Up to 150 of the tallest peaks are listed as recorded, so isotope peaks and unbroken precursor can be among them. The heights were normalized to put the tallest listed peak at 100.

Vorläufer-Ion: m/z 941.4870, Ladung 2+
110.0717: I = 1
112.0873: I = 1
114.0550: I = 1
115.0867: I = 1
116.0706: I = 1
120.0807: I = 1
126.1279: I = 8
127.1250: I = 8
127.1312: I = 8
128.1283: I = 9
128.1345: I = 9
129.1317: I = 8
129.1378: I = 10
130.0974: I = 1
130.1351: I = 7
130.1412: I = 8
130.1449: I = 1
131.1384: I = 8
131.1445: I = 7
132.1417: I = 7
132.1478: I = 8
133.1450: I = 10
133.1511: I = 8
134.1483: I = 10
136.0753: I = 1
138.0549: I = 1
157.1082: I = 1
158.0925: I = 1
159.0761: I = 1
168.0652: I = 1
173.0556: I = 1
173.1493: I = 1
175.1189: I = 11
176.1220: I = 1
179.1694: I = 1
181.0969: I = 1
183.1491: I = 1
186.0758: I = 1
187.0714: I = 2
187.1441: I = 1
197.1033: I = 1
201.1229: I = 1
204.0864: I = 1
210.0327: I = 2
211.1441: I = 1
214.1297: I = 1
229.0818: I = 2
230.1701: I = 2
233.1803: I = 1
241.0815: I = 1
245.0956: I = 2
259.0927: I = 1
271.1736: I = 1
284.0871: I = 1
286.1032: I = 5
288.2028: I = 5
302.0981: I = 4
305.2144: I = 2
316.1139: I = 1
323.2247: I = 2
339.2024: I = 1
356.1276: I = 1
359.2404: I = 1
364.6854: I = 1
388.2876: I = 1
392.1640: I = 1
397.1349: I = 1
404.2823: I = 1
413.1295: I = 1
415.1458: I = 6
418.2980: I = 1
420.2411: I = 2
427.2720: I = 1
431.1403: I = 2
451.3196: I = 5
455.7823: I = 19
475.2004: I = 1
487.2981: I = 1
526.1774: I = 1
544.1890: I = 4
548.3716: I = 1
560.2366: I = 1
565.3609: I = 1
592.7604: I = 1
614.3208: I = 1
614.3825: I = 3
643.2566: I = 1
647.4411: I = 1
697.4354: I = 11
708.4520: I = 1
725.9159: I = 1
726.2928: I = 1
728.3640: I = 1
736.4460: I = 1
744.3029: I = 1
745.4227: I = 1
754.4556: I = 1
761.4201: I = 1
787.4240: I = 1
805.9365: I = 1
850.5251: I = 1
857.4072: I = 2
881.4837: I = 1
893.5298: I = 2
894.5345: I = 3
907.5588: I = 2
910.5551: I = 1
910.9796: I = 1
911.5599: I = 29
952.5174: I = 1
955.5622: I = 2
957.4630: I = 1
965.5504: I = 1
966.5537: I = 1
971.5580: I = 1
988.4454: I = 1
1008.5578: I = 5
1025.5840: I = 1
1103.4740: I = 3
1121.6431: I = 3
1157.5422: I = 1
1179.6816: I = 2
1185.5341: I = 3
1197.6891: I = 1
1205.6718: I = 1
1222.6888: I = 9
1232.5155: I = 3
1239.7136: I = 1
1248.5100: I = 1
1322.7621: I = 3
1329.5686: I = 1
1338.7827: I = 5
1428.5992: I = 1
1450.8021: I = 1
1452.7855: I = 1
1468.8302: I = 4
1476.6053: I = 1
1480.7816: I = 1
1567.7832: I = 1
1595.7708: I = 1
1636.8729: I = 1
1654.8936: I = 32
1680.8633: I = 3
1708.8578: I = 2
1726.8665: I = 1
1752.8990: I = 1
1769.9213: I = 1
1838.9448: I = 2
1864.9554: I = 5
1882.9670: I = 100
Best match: [Acetyl]-ADGEEVTLDGRPLQALR (confidence 99%)
Mass error: +0.1 ppm | Matched intensity: 49% | Backbone bonds with an ion: 14 of 16 | Protein match: Apoptotic chromatin condensation inducer in the nucleus isoform X1 (ACIN1, A0A9F5N0A9) | Protein positions: 2-18 | Species: Python bivittatus
Peak annotations: 175.1189 = y1, 288.2028 = y2, 359.2404 = y3, 487.2981 = y4, 697.4354 = y6, 910.5551 = y8, 455.7823 = y8(2+), 1025.5840 = y9, 1239.7136 = y11, 1338.7827 = y12, 114.0550 = b1, 229.0818 = b2, 286.1032 = b3, 415.1458 = b4, 544.1890 = b5, 643.2566 = b6, 744.3029 = b7, 1185.5341 = b11, 157.1082 = y1-H2O, 158.0925 = y1-NH3, 271.1736 = y2-NH3, 893.5298 = y8-NH3, 1008.5578 = y9-NH3, 1121.6431 = y10-NH3, 1222.6888 = y11-NH3, 1450.8021 = y13-NH3, 1636.8729 = y15-NH3, 397.1349 = b4-H2O, 526.1774 = b5-H2O, 726.2928 = b7-H2O, 1157.5422 = a11, 284.0871 = DGE-H2O internal, 302.0981 = DGE internal, 316.1139 = GEE internal, 339.2024 = PLQ internal, 431.1403 = DGEE internal, 112.0873 = imm. R-NH3, 126.1279 = reporter, 127.1250 = reporter, 127.1312 = reporter, 128.1283 = reporter, 128.1345 = reporter, 129.1317 = reporter, 129.1378 = reporter, 130.1351 = reporter, 130.1412 = reporter, 130.1449 = reporter, 131.1384 = reporter, 131.1445 = reporter, 132.1417 = reporter, 132.1478 = reporter, 133.1450 = reporter, 133.1511 = reporter, 134.1483 = reporter, 176.1220 = y1+i

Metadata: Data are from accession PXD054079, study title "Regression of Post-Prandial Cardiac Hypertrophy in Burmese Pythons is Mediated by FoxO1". The material is from Python bivittatus. The sample: material: heart ventricle tissue; mixed: pooled feeding timepoints (TMT multiplex). The proteins had been digested by trypsin. Source instrument: Q Exactive HF-X. Fragment m/z values are singly charged equivalents where a charge could be assigned, and as recorded otherwise.